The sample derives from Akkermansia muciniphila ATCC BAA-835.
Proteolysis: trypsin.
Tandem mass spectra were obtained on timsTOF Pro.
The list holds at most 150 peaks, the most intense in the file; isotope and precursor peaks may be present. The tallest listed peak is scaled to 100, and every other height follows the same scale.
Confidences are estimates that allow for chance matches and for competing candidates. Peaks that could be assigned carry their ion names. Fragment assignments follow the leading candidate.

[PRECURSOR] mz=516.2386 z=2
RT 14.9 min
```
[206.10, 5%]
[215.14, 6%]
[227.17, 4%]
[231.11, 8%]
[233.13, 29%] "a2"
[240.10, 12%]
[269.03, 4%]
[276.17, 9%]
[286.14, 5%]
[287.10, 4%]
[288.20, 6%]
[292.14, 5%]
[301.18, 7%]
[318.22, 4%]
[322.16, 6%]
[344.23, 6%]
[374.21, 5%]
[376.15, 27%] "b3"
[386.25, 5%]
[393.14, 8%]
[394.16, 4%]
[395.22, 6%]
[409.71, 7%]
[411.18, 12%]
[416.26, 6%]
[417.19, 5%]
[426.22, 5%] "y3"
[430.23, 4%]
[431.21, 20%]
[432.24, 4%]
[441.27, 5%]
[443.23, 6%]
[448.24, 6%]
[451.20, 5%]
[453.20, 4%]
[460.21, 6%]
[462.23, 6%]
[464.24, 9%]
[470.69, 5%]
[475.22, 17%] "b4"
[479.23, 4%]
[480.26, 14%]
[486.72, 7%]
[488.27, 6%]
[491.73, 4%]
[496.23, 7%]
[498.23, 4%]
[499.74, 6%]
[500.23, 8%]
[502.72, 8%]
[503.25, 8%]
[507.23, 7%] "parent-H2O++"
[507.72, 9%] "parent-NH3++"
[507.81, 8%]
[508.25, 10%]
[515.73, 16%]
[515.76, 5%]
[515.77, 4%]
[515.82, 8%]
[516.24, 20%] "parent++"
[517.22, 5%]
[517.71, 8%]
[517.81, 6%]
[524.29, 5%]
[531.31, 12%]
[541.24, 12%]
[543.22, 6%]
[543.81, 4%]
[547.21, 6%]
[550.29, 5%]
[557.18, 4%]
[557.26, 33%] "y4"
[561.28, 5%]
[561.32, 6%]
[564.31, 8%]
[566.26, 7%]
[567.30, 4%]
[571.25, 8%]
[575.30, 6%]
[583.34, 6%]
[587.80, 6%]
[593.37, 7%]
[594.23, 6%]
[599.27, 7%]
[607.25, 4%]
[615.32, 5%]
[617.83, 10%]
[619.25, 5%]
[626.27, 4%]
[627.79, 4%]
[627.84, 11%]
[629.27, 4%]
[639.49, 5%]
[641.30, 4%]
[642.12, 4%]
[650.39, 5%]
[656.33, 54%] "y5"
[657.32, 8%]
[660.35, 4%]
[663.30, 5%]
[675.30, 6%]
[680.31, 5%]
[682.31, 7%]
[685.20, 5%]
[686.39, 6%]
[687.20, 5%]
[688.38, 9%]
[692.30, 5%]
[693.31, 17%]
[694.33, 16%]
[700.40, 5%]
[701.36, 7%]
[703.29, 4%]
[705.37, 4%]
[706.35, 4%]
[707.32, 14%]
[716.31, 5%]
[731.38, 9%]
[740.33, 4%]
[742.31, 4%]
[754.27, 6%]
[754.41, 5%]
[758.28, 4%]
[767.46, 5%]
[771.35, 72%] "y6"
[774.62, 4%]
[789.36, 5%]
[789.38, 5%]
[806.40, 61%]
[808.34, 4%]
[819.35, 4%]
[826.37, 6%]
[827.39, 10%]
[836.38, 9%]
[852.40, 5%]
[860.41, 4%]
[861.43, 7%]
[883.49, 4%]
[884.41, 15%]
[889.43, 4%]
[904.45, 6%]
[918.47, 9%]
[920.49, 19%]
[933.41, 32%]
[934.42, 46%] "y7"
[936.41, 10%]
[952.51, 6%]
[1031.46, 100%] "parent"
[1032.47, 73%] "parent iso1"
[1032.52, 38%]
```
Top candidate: PYDVMNHR (confidence 95%)
Elemental formula: C44H66N14O13S | Monoisotopic mass: 1030.4654 Da | Precursor mass error: -2.7 ppm | Share of listed intensity explained: 33% | Cleavages seen: 5 of 7 | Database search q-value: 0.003 | Protein: DUF1015 domain-containing protein (Amuc_0704, B2UQ06) | Location: 24-31 | Measured neutral mass: 1030.463 Da | Termini: one end was not made by the enzyme